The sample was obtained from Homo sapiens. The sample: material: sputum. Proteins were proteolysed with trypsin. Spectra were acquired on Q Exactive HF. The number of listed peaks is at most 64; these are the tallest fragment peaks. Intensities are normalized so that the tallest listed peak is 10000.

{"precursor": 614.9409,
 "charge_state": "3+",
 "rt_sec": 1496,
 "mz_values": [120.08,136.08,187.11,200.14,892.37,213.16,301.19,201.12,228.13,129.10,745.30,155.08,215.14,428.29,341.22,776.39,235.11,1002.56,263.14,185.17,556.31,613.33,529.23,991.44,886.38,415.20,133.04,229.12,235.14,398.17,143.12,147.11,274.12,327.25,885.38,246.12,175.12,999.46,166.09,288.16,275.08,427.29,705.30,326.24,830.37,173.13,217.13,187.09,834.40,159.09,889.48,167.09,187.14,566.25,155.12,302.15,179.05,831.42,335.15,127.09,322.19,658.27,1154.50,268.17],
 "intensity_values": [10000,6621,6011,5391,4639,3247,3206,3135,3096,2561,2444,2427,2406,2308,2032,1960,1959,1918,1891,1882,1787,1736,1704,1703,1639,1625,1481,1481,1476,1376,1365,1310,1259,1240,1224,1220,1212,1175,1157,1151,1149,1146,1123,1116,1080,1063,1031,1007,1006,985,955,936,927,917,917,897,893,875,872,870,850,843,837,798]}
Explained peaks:
y1	175.12
y2	335.15
y3	529.23
y4	658.27
y5	745.30
y6	892.37
y7	991.44
y8	1154.50
b3	302.15
a2	217.13
PGL internal	268.17
PGLC[Carbamidomethyl]NY internal	705.30
F immonium	120.08
C(cam) immonium	133.04
Y immonium	136.08
Proposed peptide: FPGLC[Carbamidomethyl]NYVFSEH[Carbamidomethyl]C[Carbamidomethyl]R - 90%
PTMs: carbamidomethylation on C5, carbamidomethylation on H12 and carbamidomethylation on C13
Formula: C81H115N23O23S2
Share of listed intensity explained: 30%
Backbone bonds with an ion: 9 of 13
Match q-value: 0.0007
Source protein: Mucin-5B (MUC5B, Q9HC84)
Position in protein: 95-108
Protein's organism: Homo sapiens
Precursor neutral mass: 1841.801 Da
Order not shown by the fragments: F1-G3, L4-N6